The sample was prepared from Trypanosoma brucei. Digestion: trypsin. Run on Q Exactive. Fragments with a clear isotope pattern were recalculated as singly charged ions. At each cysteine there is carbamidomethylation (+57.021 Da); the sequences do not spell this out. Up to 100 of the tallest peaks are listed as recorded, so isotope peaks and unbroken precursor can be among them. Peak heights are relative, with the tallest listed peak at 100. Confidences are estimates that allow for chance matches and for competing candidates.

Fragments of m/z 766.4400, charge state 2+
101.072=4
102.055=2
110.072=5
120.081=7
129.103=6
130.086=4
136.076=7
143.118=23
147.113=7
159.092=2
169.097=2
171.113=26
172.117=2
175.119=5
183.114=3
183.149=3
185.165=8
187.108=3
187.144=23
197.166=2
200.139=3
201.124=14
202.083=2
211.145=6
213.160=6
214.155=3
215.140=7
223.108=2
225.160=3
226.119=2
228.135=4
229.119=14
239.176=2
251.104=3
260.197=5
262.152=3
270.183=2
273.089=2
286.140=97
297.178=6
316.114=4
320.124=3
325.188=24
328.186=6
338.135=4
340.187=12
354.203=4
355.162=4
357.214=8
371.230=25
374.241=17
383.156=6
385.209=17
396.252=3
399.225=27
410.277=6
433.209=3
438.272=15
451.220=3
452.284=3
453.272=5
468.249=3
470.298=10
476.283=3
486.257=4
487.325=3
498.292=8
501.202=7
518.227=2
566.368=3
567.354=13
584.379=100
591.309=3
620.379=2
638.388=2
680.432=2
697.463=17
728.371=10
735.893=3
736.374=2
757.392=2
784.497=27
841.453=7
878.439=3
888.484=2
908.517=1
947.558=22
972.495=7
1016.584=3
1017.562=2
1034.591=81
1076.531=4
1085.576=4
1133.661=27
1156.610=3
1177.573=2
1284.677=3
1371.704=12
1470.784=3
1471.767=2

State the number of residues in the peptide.
14 residues long.

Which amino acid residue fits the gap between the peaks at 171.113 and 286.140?
The gap amounts to 115.027; the matching residue is aspartate (D) at residue mass 115.027.

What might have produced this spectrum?
GLDLVSYSLPLNLK - high, 99%

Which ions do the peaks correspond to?
129.103 -> y1-H2O | 130.086 -> y1-NH3 | 136.076 -> Imm-Y | 143.118 -> a2 | 147.113 -> y1 | 169.097 -> internal VS-H2O | 171.113 -> b2 | 172.117 -> b2 iso1 | 183.114 -> internal SL-H2O | 183.149 -> internal LP-CO | 185.165 -> internal LV-CO | 187.108 -> internal VS | 200.139 -> internal LN-CO | 201.124 -> internal SL | 211.145 -> internal LP | 213.160 -> internal LV | 223.108 -> internal SY-CO | 228.135 -> internal LN | 229.119 -> internal LD | 251.104 -> internal SY | 260.197 -> y2 | 286.140 -> b3 | 320.124 -> internal SYS-H2O | 325.188 -> internal PLN | 328.186 -> internal DLV | 338.135 -> internal SYS | 357.214 -> y3-NH3 | 371.230 -> a4 | 374.241 -> y3 | 399.225 -> b4 | 438.272 -> internal LPLN | 451.220 -> internal SYSL | 470.298 -> y4-NH3 | 487.325 -> y4 | 498.292 -> b5 | 567.354 -> y5-NH3 | 584.379 -> y5 | 680.432 -> y6-NH3 | 697.463 -> y6 | 784.497 -> y7 | 947.558 -> y8 | 1016.584 -> y9-H2O | 1017.562 -> y9-NH3 | 1034.591 -> y9 | 1133.661 -> y10

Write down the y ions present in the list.
y1, y2, y3, y4, y5, y6, y7, y8, y9 and y10.